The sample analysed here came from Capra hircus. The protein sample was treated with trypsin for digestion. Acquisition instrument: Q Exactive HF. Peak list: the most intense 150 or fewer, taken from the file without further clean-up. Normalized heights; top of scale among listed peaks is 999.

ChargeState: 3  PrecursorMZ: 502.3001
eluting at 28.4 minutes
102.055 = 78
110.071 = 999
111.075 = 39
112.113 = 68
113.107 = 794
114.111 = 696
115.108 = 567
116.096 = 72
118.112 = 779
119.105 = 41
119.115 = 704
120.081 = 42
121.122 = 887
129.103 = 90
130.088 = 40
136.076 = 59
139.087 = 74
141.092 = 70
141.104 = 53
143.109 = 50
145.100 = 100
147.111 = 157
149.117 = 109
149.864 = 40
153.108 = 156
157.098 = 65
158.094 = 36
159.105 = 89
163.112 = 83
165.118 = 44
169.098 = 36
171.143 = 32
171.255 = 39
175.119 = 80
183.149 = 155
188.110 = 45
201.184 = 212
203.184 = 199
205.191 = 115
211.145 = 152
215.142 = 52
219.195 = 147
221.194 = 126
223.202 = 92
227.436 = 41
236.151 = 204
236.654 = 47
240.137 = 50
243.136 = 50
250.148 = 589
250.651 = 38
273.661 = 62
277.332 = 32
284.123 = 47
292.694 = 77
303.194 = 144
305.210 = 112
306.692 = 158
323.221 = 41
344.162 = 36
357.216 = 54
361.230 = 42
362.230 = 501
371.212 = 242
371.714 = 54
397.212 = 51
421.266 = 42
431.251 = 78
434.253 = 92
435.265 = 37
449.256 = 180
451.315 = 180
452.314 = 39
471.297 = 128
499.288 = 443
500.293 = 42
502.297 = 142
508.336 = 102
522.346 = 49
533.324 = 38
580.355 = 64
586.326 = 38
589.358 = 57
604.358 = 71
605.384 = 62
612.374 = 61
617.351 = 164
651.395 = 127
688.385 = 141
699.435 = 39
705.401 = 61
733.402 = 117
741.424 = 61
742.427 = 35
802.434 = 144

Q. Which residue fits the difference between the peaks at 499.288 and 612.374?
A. The gap comes to 113.086. The residue that fits is leucine or isoleucine (L/I), residue mass 113.084.

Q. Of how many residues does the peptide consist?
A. A total of 8 residues.

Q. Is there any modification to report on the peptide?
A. Yes: an iTRAQ 8-plex tag on the N-terminus and an iTRAQ 8-plex tag on K8.

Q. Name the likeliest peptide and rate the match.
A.
1. [iTRAQ8plex]-GHLEIAEK[iTRAQ8plex]: 0.99

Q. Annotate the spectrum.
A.
110.071  imm(H)
121.122  reporter ion
113.107  reporter ion
118.112  reporter ion
119.115  reporter ion
114.111  reporter ion
250.148  b2^2+
115.108  reporter ion
362.230  b1
499.288  b2
371.212  b4^2+
451.315  y1
306.692  b3^2+
502.297  precursor^3+
471.297  a2
651.395  y3
305.210  whole tag
102.055  imm(E)
580.355  y2
741.424  b4
612.374  b3
371.714  b4^2+ isotope
500.293  b2 isotope
119.105  reporter ion
111.075  imm(H) isotope
250.651  b2^2+ isotope
742.427  b4 isotope

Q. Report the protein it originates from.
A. Serine--tRNA ligase, mitochondrial (SARS2, A0A452FZH7), residues 204 to 211 (not unique: other genes encoding it, 1).